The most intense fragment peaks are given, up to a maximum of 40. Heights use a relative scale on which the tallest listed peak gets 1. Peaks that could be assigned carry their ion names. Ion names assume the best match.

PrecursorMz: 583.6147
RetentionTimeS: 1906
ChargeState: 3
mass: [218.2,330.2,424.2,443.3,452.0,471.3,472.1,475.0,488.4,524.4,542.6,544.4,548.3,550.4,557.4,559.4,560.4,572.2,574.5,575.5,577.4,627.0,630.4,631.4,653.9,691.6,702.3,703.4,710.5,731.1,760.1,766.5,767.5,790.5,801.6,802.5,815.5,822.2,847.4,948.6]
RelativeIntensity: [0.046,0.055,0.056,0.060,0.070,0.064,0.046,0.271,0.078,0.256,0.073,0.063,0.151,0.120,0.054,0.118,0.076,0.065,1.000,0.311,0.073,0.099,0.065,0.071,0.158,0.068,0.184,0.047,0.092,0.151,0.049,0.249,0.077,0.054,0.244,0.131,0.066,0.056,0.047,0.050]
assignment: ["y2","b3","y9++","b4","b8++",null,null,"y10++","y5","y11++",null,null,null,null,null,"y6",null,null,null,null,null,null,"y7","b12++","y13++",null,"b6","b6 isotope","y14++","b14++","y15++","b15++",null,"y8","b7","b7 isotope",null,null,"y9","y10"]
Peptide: N[Deamidated]DVIC[Carbamidomethyl]VVTGC[Carbamidomethyl]AAQAAAK
How sure: probable, 95%
Modifications: deamidation on N1, carbamidomethylation on C5 and carbamidomethylation on C10; Calculated mass: 1747.8233 Da; Precursor error: -0.6 ppm; Explained intensity: 51%; Neutral mass: 1747.822 Da

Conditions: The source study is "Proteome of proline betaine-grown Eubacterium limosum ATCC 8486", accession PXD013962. Taxon: Eubacterium limosum. Anaerobic cultures harvested at OD600 0.45; cryogrinding, RIPA and urea/thiourea lysis, TCA precipitation, trypsin digestion; 2D LC (high-pH C18, 8 fractions, then low-pH C18) on Orbitrap Fusion with CID/ETD ion-trap MS2. Recorded for this sample: strain: ATCC 8486; material: cells; medium: defined medium with 50 mM proline betaine; treatment: growth substrate proline betaine. Proteins were digested with trypsin. Spectra from Orbitrap Fusion. MS2 resolution: low (0.5 m/z tolerance).